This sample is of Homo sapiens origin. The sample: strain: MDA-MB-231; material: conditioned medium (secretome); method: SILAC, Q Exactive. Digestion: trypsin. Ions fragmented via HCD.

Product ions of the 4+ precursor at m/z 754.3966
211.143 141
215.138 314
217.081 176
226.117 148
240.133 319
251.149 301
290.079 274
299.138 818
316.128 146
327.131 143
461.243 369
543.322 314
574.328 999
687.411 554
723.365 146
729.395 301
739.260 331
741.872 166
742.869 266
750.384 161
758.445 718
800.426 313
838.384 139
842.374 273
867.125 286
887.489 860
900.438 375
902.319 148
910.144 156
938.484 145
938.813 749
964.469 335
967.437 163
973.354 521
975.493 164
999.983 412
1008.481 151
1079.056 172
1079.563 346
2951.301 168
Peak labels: y4 = 461.243, y5 +L = 574.328, y6 +L = 687.411, y7 +A = 758.445, y8 +E = 887.489, y19(2+) = 1079.056, y25(3+) = 938.813, b17(2+) = 964.469, b18(2+) +A = 999.983, y19(2+) 13C = 1079.563
Top candidate: AQSEAEKLAKERQEAEEAKEALLQASR with an M+1 precursor
Confidence: fairly high, 90%
Other candidates: none close
Monoisotopic mass: 3012.5476 Da
Backbone bonds with an ion: 9 of 26
Precursor neutral mass: 3013.557 Da (M+1 peak)
Order not fixed by the main ion series: A1-Q2, S3-L8, A9-E17, Q24-R27